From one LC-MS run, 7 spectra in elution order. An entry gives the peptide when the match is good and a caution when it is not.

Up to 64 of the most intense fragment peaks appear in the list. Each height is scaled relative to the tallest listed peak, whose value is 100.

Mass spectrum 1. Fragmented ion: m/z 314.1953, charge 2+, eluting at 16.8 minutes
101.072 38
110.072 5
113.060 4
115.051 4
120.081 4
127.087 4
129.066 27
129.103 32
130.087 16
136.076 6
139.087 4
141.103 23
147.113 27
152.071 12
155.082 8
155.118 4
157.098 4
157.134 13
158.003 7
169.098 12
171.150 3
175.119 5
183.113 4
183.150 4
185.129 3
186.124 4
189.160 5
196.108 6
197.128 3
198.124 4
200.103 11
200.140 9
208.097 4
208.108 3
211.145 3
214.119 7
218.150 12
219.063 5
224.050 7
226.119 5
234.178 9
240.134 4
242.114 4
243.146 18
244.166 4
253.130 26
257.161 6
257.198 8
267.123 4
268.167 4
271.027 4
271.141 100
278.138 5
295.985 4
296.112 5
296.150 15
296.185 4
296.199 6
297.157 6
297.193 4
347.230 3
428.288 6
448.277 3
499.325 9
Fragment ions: none made
Peptide: unidentified
Precursor neutral mass: 626.376 Da

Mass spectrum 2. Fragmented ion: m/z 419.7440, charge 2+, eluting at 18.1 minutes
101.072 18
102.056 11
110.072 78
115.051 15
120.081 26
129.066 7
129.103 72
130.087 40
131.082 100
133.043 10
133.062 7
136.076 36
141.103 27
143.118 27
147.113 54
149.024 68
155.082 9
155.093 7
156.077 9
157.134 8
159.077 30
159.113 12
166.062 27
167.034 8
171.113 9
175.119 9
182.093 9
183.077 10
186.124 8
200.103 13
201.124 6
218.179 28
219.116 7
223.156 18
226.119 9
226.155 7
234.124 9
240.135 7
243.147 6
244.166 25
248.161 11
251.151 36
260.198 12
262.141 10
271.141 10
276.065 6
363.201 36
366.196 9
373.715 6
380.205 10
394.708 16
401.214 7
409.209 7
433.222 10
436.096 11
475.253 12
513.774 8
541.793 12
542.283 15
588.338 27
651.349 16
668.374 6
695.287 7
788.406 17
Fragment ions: 147.113 (y1 +K) | 244.166 (y2 +P) | 475.253 (y5 +GSS) | 588.338 (y6 +L) | 363.201 (y7++ +H) | 251.151 (b2 +IH) | 129.103 (y1-H2O) | 130.087 (y1-NH3) | 226.155 (y2-H2O) | 223.156 (a2) | 110.072 (H immonium)
Peptide: IHLGSSPK
Match probability: 90%
Alternative assignments: none
Modifications: none | Chemical formula: C37H63N11O11 | Matched intensity: 34% | Precursor neutral mass: 837.473 Da

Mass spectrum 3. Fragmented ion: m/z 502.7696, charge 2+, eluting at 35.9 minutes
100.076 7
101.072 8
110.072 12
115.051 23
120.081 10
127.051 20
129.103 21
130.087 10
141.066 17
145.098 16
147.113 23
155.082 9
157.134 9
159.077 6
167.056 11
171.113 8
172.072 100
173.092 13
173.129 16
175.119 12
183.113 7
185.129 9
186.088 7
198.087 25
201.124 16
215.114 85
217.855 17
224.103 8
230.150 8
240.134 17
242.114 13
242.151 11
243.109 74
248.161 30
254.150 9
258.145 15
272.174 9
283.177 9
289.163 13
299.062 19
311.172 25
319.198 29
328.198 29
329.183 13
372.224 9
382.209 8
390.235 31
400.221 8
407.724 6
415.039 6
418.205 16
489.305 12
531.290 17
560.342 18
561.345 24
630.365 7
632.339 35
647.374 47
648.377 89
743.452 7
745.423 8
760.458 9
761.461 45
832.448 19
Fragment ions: 175.119 (y1 +R) | 289.163 (y3 +GG) | 418.205 (y4 +E) | 531.290 (y5 +L) | 632.339 (y6 +T) | 745.423 (y7 +L) | 832.448 (y8 +S) | 173.092 (b2 +AT) | 215.114 (y2-NH3) | 407.724 (y8-H2O++) | 155.082 (b2-H2O) | 242.114 (b3-H2O) | 145.098 (a2)
Peptide: ATSLTLEGGR
Match probability: 90%
Alternative assignments: none
Modifications: none | Chemical formula: C41H73N13O16 | Matched intensity: 21% | Precursor neutral mass: 1003.525 Da
Likely co-fragmented peptide: GGGALSAVAATK [z=2] - 115.051 (b2) | 147.113 (y1) | 172.072 (b3) | 243.109 (b4) | 248.161 (y2) | 319.198 (y3) | 390.235 (y4) | 489.305 (y5) | 560.342 (y6) | 647.374 (y7) | 760.458 (y8)

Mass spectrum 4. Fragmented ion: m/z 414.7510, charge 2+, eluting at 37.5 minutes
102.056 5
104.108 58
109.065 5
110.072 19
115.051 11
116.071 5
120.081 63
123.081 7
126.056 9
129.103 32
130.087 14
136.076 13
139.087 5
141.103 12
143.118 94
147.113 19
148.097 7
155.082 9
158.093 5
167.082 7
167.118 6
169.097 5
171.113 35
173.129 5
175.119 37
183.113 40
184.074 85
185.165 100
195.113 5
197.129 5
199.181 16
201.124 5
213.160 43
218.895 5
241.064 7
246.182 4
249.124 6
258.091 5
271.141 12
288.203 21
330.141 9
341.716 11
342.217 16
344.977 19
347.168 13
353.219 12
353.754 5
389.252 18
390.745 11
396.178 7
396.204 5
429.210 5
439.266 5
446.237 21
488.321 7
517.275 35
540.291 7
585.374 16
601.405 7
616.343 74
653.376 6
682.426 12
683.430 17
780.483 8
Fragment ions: 175.119 (y1 +R) | 347.168 (y3 +GD) | 446.237 (y4 +V) | 517.275 (y5 +A) | 616.343 (y6 +V) | 213.160 (b2 +VI) | 158.093 (y1-NH3) | 330.141 (y3-NH3) | 429.210 (y4-NH3) | 185.165 (a2)
Peptide: VIVAVGDR
Match probability: 90%
Alternative assignments: none
Modifications: none | Chemical formula: C36H65N11O11 | Matched intensity: 29% | Precursor neutral mass: 827.487 Da

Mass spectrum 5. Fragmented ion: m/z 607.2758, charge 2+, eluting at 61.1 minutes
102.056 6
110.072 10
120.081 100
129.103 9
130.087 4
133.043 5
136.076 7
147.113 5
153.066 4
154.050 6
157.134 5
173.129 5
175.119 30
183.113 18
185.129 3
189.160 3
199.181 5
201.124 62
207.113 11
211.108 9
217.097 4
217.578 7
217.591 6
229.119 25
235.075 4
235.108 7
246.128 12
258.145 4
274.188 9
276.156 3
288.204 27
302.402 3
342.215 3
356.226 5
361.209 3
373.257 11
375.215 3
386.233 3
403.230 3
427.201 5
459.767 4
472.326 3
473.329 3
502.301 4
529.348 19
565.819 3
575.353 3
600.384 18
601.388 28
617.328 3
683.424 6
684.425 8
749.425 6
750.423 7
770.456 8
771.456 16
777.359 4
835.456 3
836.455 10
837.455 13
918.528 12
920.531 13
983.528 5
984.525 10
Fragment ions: none made
Peptide: no peptide assigned
Precursor neutral mass: 1212.537 Da

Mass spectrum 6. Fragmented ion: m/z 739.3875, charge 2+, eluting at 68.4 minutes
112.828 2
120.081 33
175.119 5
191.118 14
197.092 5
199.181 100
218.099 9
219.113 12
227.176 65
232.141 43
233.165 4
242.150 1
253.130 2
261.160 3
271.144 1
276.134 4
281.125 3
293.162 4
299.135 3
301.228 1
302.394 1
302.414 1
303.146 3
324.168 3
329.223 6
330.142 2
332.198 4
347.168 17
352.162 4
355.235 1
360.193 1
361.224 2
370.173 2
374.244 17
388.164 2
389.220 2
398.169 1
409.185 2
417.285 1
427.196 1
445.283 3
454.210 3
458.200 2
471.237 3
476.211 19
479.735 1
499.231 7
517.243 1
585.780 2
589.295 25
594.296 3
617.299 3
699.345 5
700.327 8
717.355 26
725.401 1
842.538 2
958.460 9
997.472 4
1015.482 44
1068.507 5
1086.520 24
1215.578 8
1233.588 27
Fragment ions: none made
Peptide: unknown
Precursor neutral mass: 1476.760 Da

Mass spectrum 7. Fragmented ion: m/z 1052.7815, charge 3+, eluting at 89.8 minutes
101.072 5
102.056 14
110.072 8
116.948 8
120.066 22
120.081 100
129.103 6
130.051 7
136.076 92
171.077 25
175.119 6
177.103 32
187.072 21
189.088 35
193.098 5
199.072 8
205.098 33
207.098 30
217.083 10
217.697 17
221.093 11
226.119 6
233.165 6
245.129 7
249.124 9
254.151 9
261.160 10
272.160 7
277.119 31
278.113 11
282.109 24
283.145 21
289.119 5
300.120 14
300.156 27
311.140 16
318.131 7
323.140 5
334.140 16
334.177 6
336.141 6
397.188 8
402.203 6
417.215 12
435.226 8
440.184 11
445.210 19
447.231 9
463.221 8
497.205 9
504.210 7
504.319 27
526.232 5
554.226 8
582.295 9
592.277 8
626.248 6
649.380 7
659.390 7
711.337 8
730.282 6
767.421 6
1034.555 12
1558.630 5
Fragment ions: none made
Peptide: no reliable match
Precursor neutral mass: 3155.323 Da

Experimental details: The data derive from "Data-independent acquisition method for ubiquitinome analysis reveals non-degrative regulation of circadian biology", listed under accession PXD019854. Species: Homo sapiens. Sample details: strain: U2OS; material: cells; treatment: MG132 (proteasome inhibitor); dose: 10 µM; time: 4 h; medium: DMEM with 10% fetal bovine serum; extract: diGly (K-ε-GG) antibody enrichment; fraction: pool P1. The digest was prepared with trypsin. Instrument: Q Exactive, HCD.